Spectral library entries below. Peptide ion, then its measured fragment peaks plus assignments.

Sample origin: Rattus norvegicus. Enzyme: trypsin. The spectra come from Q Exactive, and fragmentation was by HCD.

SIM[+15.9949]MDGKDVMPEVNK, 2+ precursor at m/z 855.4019
• 147.113: 0.20 = y(1)
• 148.265: 0.13
• 152.876: 0.14
• 160.558: 0.13
• 173.129: 0.55 = a(2)
• 175.119: 0.24
• 198.938: 0.14
• 201.124: 0.40 = b(2)
• 212.492: 0.25
• 226.119: 0.20
• 227.103: 0.40 = PE internal
• 232.141: 0.31
• 233.133: 0.17
• 241.122: 0.13
• 244.129: 0.27 = y(2)-NH3
• 249.989: 0.14
• 261.156: 0.91 = y(2)
• 279.085: 0.17 = M[+15.9949]M internal
• 300.809: 0.25
• 317.131: 0.13
• 348.157: 0.37 = b(3)
• 360.227: 0.46 = y(3)
• 394.109: 0.20 = M[+15.9949]MD internal
• 531.250: 0.23
• 586.318: 1.00 = y(5)
• 717.359: 0.21 = y(6)
• 823.397: 0.18 = prec-CH4SO²⁺
• 860.358: 0.15
• 894.366: 0.28 = b(8)
• 931.460: 0.20 = y(8)
• 987.472: 0.22
• 993.430: 0.15 = b(9)
• 1060.506: 0.23
• 1117.568: 0.30
• 1124.475: 0.32 = b(10)
• 1231.580: 0.23 = y(11)
• 1363.633: 0.20
Posterior probability: 90%
Other possibilities: SIMM[+15.9949]DGKDVMPEVNK [10%]

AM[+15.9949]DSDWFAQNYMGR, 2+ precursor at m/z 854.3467
• 155.082: 0.11 = b(2)-CH4SO
• 159.091: 0.12 = immonium W
• 169.061: 0.25
• 175.119: 0.27 = y(1)
• 186.087: 0.81
• 202.053: 0.26
• 219.080: 0.35 = b(2)
• 232.140: 0.25 = y(2)
• 263.069: 0.10 = M[+15.9949]D internal
• 303.214: 0.23
• 333.156: 0.19
• 334.107: 0.20 = b(3)
• 363.180: 0.20 = y(3)
• 432.256: 0.10
• 465.127: 0.11 = M[+15.9949]DSD internal
• 472.166: 0.09 = b(5)-CH4SO
• 518.151: 0.10 = b(5)-H2O
• 526.245: 0.20 = y(4)
• 531.325: 0.16
• 536.161: 0.16 = b(5)
• 640.288: 0.31 = y(5)
• 660.367: 0.21
• 722.247: 0.10 = b(6)
• 731.404: 0.65
• 761.890: 0.15
• 768.344: 0.40 = y(6)
• 822.356: 0.10 = y(7)-NH3
• 830.472: 0.56
• 839.381: 0.99 = y(7)
• 943.556: 0.33
• 986.450: 1.00 = y(8)
• 1072.598: 0.27
• 1172.530: 0.64 = y(9)
• 1187.627: 0.38
• 1287.557: 0.34 = y(10)
• 1288.668: 0.37
• 1374.594: 0.23 = y(11)
• 1375.700: 0.52
• 1489.614: 0.51 = y(12)
• 1522.776: 0.29
Posterior probability: 99%